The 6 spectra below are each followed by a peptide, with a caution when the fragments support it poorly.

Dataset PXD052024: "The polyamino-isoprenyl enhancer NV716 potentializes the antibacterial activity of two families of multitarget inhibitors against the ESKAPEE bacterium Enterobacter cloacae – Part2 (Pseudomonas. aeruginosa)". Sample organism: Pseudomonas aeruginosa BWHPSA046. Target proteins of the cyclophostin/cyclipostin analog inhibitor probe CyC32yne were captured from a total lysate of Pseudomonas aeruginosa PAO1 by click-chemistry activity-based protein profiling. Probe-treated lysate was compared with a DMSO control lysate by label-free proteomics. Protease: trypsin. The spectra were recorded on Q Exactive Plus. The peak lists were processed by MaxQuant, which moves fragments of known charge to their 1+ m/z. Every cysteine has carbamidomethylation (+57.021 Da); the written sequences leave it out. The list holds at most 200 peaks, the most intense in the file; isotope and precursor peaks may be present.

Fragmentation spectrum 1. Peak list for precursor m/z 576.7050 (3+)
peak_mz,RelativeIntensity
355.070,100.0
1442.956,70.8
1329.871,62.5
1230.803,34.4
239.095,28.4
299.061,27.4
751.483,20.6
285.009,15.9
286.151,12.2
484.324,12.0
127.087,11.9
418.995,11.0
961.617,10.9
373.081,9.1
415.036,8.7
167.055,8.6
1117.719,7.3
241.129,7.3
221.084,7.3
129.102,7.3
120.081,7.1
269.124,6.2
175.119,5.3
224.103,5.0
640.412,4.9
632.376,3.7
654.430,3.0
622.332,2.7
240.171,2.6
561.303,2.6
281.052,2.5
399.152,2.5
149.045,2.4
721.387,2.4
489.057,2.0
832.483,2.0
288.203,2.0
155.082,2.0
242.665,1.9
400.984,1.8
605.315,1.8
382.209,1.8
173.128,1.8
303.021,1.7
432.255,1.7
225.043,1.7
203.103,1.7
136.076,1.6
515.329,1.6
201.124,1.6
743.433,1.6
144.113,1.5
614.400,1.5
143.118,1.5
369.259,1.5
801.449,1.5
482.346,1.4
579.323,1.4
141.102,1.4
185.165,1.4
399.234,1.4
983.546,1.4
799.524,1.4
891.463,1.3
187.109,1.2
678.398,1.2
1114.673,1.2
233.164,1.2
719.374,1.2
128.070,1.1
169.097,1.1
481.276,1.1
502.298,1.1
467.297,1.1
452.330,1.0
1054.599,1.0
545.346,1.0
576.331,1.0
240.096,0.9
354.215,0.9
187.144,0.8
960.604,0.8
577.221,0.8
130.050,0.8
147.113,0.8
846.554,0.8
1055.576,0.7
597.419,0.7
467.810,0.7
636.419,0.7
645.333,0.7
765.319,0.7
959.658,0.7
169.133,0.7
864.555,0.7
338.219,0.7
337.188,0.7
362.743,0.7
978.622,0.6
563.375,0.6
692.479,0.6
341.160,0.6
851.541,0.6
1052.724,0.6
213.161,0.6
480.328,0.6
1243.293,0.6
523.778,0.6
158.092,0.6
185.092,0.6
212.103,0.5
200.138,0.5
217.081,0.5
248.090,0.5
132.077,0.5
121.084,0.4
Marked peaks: y(1) at 175.119, y(2) at 288.203, y(4) at 484.324, y(4)^2+ at 242.665, y(6) at 654.430, y(7) at 751.483, y(9) at 961.617, y(10) at 1117.719, y(11) at 1230.803, y(12) at 1329.871, y(13) at 1442.956, b(3) at 286.151, b(4) at 399.234, y(1)-17 at 158.092, y(3)-18 at 369.259, y(4)-17 at 467.297, b(3)-17 at 269.124, b(4)-17 at 382.209, b(5)-17 at 481.276, b(9)-17 at 960.604, b(11)-17 at 1114.673, prec^2+ at 864.555, internal-PG-28 at 127.087, internal-PG at 155.082, internal-LV-28 at 185.165, internal-LV at 213.161, internal-IRPL at 480.328, internal-LVIR at 482.346
First choice: GGK(+43.01)LVIRPLPGLPVIR (confidence 85%); (+43.01)-GGKLVIRPLPGLPVIR (confidence 5%)
The doubt is over which residue is modified.
Precursor error: -0.1 ppm; Matched intensity: 45%

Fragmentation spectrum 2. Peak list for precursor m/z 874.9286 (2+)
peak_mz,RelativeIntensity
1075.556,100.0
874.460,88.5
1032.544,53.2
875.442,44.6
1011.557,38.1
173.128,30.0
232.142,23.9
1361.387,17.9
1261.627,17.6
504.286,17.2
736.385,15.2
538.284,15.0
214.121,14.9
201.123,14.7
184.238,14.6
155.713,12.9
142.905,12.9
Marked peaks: y(2) at 232.142, y(4) at 504.286, y(9) at 1075.556, y(9)^2+ at 538.284, y(11) at 1261.627, b(2) at 201.123, y(9)-64 at 1011.557, a(2) at 173.128
First choice: SIDTAGEPVDM(+15.99)ITK(+43.01)GR (confidence 35%)

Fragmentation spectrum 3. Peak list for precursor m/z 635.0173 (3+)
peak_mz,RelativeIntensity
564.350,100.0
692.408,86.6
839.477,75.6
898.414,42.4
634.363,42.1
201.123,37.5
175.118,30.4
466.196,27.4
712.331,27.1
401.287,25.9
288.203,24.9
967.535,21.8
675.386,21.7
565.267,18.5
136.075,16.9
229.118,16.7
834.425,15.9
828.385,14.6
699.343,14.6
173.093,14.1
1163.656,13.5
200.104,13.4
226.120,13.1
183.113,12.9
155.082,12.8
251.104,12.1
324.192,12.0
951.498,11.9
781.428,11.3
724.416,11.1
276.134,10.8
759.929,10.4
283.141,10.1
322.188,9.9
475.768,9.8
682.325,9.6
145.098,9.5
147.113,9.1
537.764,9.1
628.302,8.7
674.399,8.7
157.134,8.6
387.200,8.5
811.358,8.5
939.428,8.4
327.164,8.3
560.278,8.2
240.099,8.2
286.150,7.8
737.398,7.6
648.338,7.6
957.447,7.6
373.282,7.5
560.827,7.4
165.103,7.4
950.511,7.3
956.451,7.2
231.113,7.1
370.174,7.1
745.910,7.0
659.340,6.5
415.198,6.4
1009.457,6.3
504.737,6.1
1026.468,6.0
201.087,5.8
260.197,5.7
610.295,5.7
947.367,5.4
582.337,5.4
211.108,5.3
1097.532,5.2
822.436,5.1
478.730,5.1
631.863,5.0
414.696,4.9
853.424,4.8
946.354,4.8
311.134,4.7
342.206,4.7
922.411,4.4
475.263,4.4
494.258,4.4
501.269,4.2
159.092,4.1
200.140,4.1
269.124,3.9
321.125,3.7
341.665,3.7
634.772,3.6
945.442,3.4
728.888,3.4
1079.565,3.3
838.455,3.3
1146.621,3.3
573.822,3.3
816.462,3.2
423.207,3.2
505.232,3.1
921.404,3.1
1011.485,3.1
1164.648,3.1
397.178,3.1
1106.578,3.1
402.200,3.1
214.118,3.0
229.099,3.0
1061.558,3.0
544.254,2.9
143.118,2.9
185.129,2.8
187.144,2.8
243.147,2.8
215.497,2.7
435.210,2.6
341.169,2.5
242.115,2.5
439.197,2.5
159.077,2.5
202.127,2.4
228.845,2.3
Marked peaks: y(1) at 147.113, y(2) at 260.197, y(3) at 373.282, y(3)^2+ at 187.144, y(10) at 1163.656, y(10)^2+ at 582.337, y(11)^2+ at 631.863, y(14)^2+ at 745.910, y(15)^2+ at 781.428, b(2) at 229.118, b(3) at 342.206, b(16)^2+ at 822.436, y(10)-17 at 1146.621, y(10)-17^2+ at 573.822, y(14)-17^2+ at 737.398, b(2)-18 at 211.108, b(3)-18 at 324.192, a(2) at 201.123, a(2) 13C at 202.127
First choice: EVLAGNGVGPNK(+43.01)DHVLLK (confidence 40%)

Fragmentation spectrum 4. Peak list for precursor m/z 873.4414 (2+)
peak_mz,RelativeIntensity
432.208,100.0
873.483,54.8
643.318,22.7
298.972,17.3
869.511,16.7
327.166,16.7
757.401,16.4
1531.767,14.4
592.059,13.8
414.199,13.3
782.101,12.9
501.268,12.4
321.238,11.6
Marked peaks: -
First choice: none found

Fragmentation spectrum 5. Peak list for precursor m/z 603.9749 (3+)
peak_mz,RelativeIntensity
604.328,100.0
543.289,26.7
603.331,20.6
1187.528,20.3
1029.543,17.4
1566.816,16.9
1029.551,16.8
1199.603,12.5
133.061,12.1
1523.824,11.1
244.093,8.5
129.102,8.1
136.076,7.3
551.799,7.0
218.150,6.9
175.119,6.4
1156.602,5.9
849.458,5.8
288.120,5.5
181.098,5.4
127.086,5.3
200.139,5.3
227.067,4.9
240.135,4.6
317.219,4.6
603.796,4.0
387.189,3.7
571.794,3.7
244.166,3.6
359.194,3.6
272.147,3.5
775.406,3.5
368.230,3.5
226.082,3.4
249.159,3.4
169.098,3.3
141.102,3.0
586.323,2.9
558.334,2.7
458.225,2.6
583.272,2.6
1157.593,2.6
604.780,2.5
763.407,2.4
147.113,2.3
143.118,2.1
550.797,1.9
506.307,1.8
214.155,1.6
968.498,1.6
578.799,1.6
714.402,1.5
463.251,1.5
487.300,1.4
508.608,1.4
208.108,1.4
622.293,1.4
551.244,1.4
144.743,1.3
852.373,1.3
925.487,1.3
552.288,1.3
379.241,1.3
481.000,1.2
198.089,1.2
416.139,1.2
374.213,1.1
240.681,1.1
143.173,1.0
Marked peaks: y(1) at 175.119, y(5) at 543.289, y(5)^2+ at 272.147, y(11) at 1199.603, y(15) at 1566.816, b(2) at 244.093, y(15)-17^2+ at 775.406, b(2)-18 at 226.082, b(2)-17 at 227.067, internal-PAA at 240.135, internal-PAAK at 368.230
First choice: DQPAAKPAETSK(+43.01)PAAER (confidence 30%); DQPAAK(+43.01)PAETSKPAAER (confidence 10%)
The doubt is over which residue is modified.

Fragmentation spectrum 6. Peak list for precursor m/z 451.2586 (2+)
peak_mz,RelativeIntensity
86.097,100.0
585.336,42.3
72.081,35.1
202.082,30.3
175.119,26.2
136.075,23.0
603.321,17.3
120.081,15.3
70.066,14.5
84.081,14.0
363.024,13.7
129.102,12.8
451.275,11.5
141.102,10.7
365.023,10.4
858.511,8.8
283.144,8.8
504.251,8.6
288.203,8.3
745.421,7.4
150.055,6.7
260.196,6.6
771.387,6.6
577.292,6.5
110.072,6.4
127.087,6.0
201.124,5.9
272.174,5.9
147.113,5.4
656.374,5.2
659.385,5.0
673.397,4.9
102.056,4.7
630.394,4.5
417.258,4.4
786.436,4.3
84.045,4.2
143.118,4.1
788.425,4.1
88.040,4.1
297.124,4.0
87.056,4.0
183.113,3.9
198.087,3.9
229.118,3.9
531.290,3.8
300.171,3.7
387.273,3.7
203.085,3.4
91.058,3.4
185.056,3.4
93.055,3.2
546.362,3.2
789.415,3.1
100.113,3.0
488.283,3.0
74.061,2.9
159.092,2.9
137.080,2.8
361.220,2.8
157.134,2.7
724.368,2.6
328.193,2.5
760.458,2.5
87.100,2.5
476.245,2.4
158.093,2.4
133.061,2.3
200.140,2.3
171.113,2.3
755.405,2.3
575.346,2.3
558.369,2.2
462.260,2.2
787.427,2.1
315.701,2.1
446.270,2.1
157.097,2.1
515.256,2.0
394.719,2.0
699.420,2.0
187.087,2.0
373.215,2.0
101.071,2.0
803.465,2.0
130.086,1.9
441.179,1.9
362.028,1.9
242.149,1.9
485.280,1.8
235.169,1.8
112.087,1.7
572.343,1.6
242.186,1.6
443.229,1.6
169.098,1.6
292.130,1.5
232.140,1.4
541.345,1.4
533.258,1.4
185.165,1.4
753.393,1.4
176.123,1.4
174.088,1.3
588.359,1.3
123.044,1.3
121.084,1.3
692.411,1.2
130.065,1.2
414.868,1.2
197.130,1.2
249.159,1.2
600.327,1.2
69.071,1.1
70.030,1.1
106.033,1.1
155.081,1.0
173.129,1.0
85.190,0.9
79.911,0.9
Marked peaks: y(1) at 175.119, y(2) at 288.203, y(3) at 387.273, y(4) at 558.369, y(5) at 673.397, y(6) at 788.425, y(6)^2+ at 394.719, b(2) at 229.118, b(4) at 515.256, y(1)-17 at 158.093, y(4)-17 at 541.345, y(5)-17 at 656.374, y(5)-18^2+ at 328.193, y(6)-17 at 771.387, a(2) at 201.124, imm. V at 72.081, imm. L/I at 86.097, imm. D at 88.040, imm. R-17 at 112.087, imm. L/I 13C at 87.100, y(1) 13C at 176.123
First choice: LDDK(+43.01)VIR (confidence 70%); IDNASLLR (confidence 5%)
The evidence is split between these peptides.